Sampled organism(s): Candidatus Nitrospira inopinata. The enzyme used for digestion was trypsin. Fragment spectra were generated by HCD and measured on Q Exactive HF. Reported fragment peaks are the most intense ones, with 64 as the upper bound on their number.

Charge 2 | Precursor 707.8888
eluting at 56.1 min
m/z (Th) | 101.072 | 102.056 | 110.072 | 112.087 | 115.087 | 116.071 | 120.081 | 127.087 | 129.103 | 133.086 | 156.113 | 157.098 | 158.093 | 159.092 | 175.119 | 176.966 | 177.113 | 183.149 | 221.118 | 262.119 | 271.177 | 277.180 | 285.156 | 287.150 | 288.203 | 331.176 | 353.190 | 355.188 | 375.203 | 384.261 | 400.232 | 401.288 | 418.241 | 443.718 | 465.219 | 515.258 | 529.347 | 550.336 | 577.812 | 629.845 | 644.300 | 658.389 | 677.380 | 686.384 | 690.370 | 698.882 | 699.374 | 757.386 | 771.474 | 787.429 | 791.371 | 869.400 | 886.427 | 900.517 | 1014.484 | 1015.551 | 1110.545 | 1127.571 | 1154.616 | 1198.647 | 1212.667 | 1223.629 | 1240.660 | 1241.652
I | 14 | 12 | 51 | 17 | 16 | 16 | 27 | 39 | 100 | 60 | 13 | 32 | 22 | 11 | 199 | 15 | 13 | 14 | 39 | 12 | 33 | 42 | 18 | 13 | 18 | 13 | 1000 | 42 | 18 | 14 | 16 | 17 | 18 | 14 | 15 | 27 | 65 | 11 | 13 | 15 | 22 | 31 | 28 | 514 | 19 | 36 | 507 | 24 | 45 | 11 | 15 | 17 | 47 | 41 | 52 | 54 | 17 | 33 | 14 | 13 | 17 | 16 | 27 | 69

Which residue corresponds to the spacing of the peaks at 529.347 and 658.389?
A gap of 129.042 fits glutamate (E), residue mass 129.043.

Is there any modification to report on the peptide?
Yes, it carries carbamylation on the N-terminus.

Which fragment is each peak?
m/z 101.072: immonium Q
m/z 102.056: immonium E
m/z 112.087: immonium R-NH3
m/z 129.103: a1
m/z 157.098: b1
m/z 158.093: y1-NH3
m/z 175.119: y1
m/z 271.177: y2-NH3
m/z 288.203: y2
m/z 384.261: y3-NH3
m/z 400.232: b3
m/z 401.288: y3
m/z 443.718: b7^2+
m/z 515.258: b4
m/z 529.347: y4
m/z 577.812: y9-NH3^2+
m/z 629.845: y10^2+
m/z 644.300: b5
m/z 658.389: y5
m/z 698.882: prec-H2O^2+
m/z 699.374: prec-NH3^2+
m/z 757.386: b6
m/z 771.474: y6
m/z 869.400: b7-NH3
m/z 886.427: b7
m/z 900.517: y7
m/z 1014.484: b8
m/z 1015.551: y8
m/z 1110.545: b9-NH3
m/z 1127.571: b9
m/z 1154.616: y9-NH3
m/z 1212.667: a10
m/z 1223.629: b10-NH3
m/z 1240.660: b10
m/z 1241.652: y10-NH3

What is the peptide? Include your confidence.
(+43.01)-ISRDELEQLLR 0.85; other 0.15

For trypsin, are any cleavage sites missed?
1 missed: after R3.

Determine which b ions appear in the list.
b1, b3, b4, b5, b6, b7, b8, b9 and b10.

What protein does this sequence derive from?
Probable phosphoketolase (NITINOP_0707, A0A0S4KVN5), residues 216 to 226.